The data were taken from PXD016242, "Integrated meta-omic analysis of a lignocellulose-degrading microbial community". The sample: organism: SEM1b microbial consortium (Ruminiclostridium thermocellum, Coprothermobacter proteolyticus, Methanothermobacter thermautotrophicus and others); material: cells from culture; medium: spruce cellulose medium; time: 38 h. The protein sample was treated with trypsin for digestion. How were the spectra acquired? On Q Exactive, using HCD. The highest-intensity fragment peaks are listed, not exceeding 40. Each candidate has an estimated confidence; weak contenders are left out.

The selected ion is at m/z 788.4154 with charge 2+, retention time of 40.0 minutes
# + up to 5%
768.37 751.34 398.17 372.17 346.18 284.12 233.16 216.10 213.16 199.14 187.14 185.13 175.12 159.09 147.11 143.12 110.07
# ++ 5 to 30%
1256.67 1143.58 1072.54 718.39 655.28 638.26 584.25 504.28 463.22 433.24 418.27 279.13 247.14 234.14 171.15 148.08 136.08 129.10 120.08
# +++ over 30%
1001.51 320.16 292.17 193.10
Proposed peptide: [+57.0215]-YVLAAPADNWAISK
Match confidence: 70%
Competing matches: -
Ions assigned:
y1-H2O+: 129.10
imm(Y): 136.08
y1+: 147.11
imm(W): 159.09
int LA: 185.13
a1+: 193.10
int VL: 213.16
y2+: 234.14
int PAD: 284.12
a2+: 292.17
b2+: 320.16
int NWA: 372.17
int PADN: 398.17
y4+: 418.27
b3+: 433.24
b4+: 504.28
int PADNW: 584.25
int PADNWA: 655.28
y6+: 718.39
y9+: 1001.51
y10+: 1072.54
y11+: 1143.58
y12+: 1256.67